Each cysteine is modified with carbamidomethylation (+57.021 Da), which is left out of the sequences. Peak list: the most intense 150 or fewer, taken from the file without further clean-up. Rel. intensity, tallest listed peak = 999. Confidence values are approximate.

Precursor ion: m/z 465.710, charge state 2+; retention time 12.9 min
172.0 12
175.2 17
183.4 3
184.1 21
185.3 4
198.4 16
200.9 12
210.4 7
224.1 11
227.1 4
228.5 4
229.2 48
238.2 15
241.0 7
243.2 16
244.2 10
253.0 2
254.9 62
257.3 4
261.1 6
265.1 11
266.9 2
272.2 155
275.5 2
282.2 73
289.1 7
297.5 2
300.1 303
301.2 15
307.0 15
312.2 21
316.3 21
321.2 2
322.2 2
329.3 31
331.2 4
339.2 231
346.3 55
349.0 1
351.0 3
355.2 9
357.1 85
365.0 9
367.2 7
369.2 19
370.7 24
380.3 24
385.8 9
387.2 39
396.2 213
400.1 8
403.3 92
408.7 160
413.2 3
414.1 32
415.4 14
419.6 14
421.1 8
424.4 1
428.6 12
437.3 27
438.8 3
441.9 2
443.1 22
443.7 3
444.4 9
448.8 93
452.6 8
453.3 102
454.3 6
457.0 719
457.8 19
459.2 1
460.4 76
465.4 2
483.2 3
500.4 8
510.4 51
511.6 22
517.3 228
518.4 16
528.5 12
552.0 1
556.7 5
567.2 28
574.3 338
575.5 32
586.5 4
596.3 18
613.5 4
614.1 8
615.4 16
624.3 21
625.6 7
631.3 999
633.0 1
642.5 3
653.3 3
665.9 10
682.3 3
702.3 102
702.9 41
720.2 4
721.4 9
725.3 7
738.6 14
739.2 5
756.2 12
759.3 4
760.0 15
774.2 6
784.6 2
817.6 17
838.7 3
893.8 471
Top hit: GGGGAGGGGGGNR
Certainty: 0.99
Modifications: none; Share of listed intensity explained: 75%; Bonds covered: 10 of 12; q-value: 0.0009; Protein: Uncharacterized protein (NPIL_72651, A0A8X6JY26); Location: 282-294; Taxon: Nephila pilipes; Order taken from the database: G11-R13
Explained peaks: 346.3: y3; 403.3: y4; 460.4: y5; 517.3: y6; 574.3: y7; 631.3: y8; 316.3: y8++; 702.3: y9; 380.3: y10++; 408.7: y11++; 437.3: y12++; 229.2: b4; 300.1: b5; 357.1: b6; 414.1: b7; 282.2: b5-H2O; 339.2: b6-H2O; 396.2: b7-H2O; 453.3: b8-H2O; 510.4: b9-H2O; 567.2: b10-H2O; 624.3: b11-H2O; 272.2: a5 or y2-NH3; 457.0: parent-H2O++; 454.3: b8-H2O isotope; 511.6: b9-H2O isotope; 518.4: y6 isotope; 575.5: y7 isotope

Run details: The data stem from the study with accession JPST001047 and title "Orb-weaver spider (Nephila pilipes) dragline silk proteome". Biological source: Nephila pilipes. The peptides result from digestion with trypsin. Spectra from LTQ Orbitrap. MS2 resolution: low (0.5 m/z tolerance).